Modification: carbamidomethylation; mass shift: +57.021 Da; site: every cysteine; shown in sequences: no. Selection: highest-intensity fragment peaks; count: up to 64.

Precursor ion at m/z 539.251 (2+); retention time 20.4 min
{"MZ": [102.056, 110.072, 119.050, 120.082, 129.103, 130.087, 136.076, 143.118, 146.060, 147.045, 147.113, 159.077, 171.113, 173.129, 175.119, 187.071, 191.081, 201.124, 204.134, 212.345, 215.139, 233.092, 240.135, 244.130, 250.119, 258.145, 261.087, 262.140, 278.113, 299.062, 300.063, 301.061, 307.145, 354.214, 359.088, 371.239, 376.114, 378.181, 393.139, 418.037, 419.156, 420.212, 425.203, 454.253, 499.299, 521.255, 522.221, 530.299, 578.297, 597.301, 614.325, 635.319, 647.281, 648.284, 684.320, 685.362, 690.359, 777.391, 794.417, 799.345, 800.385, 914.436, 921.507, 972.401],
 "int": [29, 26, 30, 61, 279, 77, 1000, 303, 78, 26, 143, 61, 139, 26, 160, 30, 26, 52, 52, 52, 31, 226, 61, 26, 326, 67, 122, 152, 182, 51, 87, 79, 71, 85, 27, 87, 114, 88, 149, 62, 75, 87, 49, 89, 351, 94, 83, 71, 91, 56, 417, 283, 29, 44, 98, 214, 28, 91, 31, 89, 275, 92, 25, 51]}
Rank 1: YNDADGAPVR
Match probability: 0.99
Alternative assignments: n/a
Chemical formula: C45H68N14O17
Monoisotopic mass: 1076.4887 Da
Matched intensity: 49%
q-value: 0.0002
Source protein: Enzyme, cyclase family (CD630_19700, Q187T1)
Position in protein: 195-204
Protein's organism: Clostridioides difficile
Precursor neutral mass: 1076.487 Da
Stretches of unproven order: G6-A7, P8-V9
Interpreted peaks:
136.076 immonium Y
614.325 y6
499.299 y5
250.119 a2
800.385 y8
685.362 y7
278.113 b2
175.119 y1
393.139 b3
261.087 b2-NH3
376.114 b3-NH3
914.436 y9
371.239 y3
354.214 y3-NH3
159.077 internal-DA-CO
597.301 y6-NH3
187.071 internal-DA

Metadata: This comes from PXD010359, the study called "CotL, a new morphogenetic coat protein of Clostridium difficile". The analysed material came from Clostridioides difficile 630. Experimental condition: strain: 630; material: spores; extract: total spore proteins, urea 8 M. Digestion: trypsin. For these measurements the instrument was Q Exactive HF and fragmentation was done by HCD.